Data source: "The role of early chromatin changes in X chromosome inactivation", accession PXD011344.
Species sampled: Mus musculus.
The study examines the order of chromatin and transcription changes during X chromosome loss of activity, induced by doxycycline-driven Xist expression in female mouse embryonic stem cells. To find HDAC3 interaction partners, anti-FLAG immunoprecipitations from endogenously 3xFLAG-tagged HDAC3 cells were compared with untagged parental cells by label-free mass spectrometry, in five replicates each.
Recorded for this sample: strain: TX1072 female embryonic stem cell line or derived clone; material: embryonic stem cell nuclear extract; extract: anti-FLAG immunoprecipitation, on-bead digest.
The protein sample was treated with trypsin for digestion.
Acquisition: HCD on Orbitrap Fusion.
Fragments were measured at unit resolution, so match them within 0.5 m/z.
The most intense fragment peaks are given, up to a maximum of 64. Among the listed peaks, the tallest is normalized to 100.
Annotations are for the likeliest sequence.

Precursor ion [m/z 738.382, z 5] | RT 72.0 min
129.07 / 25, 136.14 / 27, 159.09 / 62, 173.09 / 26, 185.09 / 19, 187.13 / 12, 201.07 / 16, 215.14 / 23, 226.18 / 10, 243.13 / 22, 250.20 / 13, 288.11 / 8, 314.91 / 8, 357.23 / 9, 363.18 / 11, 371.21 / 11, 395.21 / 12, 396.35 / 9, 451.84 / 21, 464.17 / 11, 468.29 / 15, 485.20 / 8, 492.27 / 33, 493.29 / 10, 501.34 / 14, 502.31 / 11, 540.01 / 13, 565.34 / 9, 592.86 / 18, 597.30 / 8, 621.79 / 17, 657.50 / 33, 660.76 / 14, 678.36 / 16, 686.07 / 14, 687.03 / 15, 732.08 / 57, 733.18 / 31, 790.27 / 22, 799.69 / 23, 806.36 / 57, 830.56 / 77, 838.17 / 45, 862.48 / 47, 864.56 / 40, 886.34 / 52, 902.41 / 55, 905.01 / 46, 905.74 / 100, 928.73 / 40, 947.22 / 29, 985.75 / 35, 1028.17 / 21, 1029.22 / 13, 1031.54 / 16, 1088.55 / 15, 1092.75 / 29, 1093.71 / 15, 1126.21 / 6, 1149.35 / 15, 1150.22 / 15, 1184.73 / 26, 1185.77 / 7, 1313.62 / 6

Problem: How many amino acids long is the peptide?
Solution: A total of 35 residues.

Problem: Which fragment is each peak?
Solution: y2 = 250.20; y4 = 464.17; y8 = 902.41; y8^2 = 451.84; y9 = 1088.55; y11 = 1313.62; y11^2 = 657.50; y18^2 = 1028.17; y18^3 = 686.07; y19^2 = 1092.75; y20^2 = 1149.35; y21^2 = 1184.73; y21^3 = 790.27; y23^3 = 838.17; y25^3 = 886.34; b2 = 185.09; b3 = 371.21; b4 = 468.29; b5 = 565.34; b8 = 862.48; y1-H2O = 129.07; immonium W = 159.09

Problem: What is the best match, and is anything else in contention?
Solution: IAWPPPAELGGSGSALEEGIKVSKPKWPPEDDVCK
Probability: 99%

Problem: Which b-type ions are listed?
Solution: b2, b3, b4, b5 and b8.